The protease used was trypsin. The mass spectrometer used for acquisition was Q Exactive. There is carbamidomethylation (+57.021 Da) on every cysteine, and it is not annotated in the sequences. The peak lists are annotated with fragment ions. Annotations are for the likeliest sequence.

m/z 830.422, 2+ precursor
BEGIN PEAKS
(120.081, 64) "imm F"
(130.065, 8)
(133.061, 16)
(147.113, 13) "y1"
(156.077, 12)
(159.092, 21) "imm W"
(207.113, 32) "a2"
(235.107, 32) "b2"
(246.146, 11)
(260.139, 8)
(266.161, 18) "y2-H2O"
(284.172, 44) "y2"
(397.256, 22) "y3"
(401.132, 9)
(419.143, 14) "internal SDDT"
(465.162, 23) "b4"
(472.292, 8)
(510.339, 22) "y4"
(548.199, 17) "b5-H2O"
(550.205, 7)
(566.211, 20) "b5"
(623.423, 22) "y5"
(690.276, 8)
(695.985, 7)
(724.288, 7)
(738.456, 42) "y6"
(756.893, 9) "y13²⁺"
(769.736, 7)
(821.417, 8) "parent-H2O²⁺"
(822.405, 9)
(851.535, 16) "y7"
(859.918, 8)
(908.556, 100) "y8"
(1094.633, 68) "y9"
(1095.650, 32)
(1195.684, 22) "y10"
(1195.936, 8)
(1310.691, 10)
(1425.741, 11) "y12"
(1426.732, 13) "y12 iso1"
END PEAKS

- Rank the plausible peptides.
  FSDDTWGIDILLHK [0.99]

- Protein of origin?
  Serine protease inhibitor A3M (Serpina3m, Q03734), residues 21 to 34.

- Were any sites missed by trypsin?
  No, none.

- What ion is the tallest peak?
  m/z 908.556: y8, the last 8 residues (GIDILLHK), charge 1+.